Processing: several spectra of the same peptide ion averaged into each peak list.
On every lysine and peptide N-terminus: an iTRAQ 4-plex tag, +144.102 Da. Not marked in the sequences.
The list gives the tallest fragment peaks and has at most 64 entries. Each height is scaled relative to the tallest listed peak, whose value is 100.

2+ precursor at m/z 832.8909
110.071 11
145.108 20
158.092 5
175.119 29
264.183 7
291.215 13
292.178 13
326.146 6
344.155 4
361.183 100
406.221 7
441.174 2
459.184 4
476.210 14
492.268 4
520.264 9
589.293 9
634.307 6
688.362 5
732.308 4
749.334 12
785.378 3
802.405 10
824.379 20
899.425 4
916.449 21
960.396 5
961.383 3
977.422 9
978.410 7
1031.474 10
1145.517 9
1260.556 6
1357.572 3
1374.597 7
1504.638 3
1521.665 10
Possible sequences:
1) FNNNDNNVIDGER [99%]
Monoisotopic mass: 1663.7672 Da; Intensity explained: 85%; Backbone bonds with an ion: 11 of 12; Residues whose order the peaks leave open: G11-E12
Ion assignments: 145.11 is tag ion, 158.09 is y1-NH3, 175.12 is y1, 264.18 is a1, 292.18 is b1, 344.16 is y3-NH3, 361.18 is y3, 406.22 is b2, 459.18 is y4-NH3, 476.21 is y4, 492.27 is a3, 520.26 is b3, 589.29 is y5, 634.31 is b4, 688.36 is y6, 732.31 is b5-NH3, 749.33 is b5, 785.38 is y7-NH3, 802.41 is y7, 824.38 is precursor-NH3^2, 899.43 is y8-NH3, 916.45 is y8, 960.40 is b7-NH3, 961.38 is b7-NH3+i, 977.42 is b7, 978.41 is b7+i, 1031.47 is y9, 1145.52 is y10

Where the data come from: The analysed material came from Plasmodium falciparum. Fragmentation technique: HCD.